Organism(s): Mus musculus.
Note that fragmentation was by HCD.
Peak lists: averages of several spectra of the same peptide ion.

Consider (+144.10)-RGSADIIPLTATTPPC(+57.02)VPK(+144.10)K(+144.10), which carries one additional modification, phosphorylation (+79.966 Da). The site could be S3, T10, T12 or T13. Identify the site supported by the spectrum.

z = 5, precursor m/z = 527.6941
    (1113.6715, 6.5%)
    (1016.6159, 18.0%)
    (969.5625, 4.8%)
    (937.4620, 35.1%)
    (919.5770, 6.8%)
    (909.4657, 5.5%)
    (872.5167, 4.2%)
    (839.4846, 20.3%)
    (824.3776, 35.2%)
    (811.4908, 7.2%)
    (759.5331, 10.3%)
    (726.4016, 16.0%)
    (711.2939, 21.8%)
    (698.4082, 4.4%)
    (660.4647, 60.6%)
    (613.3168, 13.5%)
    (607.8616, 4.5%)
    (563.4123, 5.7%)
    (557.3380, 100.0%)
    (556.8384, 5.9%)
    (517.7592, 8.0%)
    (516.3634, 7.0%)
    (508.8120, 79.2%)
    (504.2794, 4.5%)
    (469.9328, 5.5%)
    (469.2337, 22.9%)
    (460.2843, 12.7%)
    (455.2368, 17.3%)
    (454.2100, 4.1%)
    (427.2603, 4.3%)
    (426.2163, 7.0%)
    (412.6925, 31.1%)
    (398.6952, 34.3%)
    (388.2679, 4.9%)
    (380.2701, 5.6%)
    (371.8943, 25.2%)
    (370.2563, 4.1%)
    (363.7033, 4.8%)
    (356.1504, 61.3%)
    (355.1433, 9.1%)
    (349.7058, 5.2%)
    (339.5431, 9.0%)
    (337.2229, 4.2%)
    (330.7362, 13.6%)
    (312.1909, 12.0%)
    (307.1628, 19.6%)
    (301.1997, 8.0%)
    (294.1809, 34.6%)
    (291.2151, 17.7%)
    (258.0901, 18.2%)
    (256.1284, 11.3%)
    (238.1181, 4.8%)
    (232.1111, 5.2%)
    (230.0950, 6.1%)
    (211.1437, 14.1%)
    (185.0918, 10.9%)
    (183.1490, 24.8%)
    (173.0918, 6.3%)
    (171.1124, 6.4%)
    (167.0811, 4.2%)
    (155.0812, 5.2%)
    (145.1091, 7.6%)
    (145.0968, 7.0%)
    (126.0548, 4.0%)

The answer is S3, corresponding to (+144.10)-RGS(+79.97)ADIIPLTATTPPC(+57.02)VPK(+144.10)K(+144.10). With the modification on S3 there is a fit to b5++ at 356.1504, b6 at 824.3776 and b7 at 937.4620; with it on T10 there is not. The ions b5++ at 356.1504, b6 at 824.3776 and b7 at 937.4620 fit S3 and not T12. Fits S3, not T13: b5++ at 356.1504, b6 at 824.3776 and b7 at 937.4620.

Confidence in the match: 99%
What each peak is:
- 145.0968: internal TA-CO
- 145.1091: intact tag
- 155.0812: internal TA-H2O
- 173.0918: internal TA
- 183.1490: internal IP-CO
- 211.1437: internal IP
- 230.0950: internal PC(+57.02)-CO
- 258.0901: internal PC(+57.02)
- 291.2151: y1
- 294.1809: internal PLT-H2O
- 307.1628: b5-H3PO4++
- 312.1909: internal PLT
- 330.7362: y3++
- 339.5431: y6+++
- 355.1433: internal PPC(+57.02)
- 356.1504: b5++
- 363.7033: b6-H3PO4++
- 370.2563: internal PK(+144.10)
- 371.8943: y7+++
- 380.2701: y4++
- 412.6925: b6++
- 454.2100: internal PPC(+57.02)V
- 460.2843: y5++
- 469.2337: b7++
- 508.8120: y6++
- 517.7592: b8++
- 557.3380: y7++
- 563.4123: y2
- 607.8616: y8++
- 613.3168: b5-H3PO4
- 660.4647: y3
- 711.2939: b5
- 726.4016: b6-H3PO4
- 759.5331: y4
- 824.3776: b6
- 839.4846: b7-H3PO4
- 909.4657: a7
- 937.4620: b7
- 1016.6159: y6
- 1113.6715: y7